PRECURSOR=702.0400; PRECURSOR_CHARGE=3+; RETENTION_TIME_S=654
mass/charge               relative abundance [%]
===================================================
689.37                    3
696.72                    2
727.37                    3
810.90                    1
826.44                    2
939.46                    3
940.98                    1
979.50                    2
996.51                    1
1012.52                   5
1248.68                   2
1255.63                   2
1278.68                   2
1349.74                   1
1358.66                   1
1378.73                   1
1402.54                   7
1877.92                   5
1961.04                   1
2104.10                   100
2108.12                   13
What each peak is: 727.37 [y(6)], 826.44 [y(7) +V], 1012.52 [y(8) +W], 1255.63 [y(10) +GW], 810.90 [y(13)++ +LDH], 1877.92 [y(15) +EK], 939.46 [y(15)++], 1278.68 [b(10)], 689.37 [b(11)++ +V], 979.50 [b(16)++], 2104.10 [precursor]
Peptide call: IIEKLDHGWWVVSHEQK (0.90)
Mods: none; Formula: C98H146N26O26; Calculated mass: 2103.0902 Da; Intensity explained: 81%; Bond coverage: 7 of 16; Taxon: Escherichia coli; Measured neutral mass: 2103.098 Da; Residues the ladder does not order: E3-K4, L5-H7, G8-W9, V12-Q16

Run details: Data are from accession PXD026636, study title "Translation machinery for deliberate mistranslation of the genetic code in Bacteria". Species of origin: Escherichia coli. Conditions of this sample: material: affinity-purified GFP-mCherry reporter protein; extract: trypsin and chymotrypsin digest. Proteins were subjected to digestion with trypsin. Instrument used: timsTOF Pro.